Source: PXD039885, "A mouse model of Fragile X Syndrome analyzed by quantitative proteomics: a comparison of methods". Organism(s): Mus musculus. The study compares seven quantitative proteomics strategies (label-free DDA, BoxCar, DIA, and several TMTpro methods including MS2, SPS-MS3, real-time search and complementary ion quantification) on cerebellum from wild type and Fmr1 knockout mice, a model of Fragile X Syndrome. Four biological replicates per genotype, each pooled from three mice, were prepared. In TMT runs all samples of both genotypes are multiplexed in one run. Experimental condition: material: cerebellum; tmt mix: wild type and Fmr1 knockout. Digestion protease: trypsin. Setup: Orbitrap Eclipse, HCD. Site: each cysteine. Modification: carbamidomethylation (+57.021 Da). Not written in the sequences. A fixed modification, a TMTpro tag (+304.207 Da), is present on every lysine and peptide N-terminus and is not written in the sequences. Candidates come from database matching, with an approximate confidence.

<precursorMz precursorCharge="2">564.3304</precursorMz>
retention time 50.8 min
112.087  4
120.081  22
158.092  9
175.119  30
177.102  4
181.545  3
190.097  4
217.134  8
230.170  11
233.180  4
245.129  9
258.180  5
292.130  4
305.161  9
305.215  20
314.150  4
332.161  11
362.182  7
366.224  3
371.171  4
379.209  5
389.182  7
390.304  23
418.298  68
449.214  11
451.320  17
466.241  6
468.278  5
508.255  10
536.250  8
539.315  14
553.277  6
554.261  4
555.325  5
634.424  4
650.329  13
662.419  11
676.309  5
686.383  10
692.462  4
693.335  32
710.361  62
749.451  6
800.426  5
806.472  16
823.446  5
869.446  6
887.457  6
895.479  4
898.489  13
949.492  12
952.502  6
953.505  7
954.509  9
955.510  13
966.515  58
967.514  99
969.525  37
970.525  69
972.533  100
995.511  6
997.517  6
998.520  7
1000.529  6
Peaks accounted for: imm(R-NH3) (112.09), imm(F) (120.08), y1-NH3 (158.09), y1 (175.12), internal FSG (292.13), y2-NH3 (305.16), intact tag (305.22), internal PFS-H2O (314.15), internal PFS (332.16), y3-NH3 (362.18), y3 (379.21), internal PFSG (389.18), a1 (390.30), b1 (418.30), y4-NH3 (449.21), y4 (466.24), internal PFSGF (536.25), parent-H2O 2+ (555.33), a3 (634.42), b3 (662.42), y6-NH3 (693.34), y6 (710.36), b4 (749.45), b5 (806.47)
Assignment: LPFSGFR (99%)
Monoisotopic mass: 1126.6460 Da | Error: +0.2 ppm | Protein match: m7GpppX diphosphatase (Dcps, Q9DAR7) | Residues the ladder does not order: P2-F3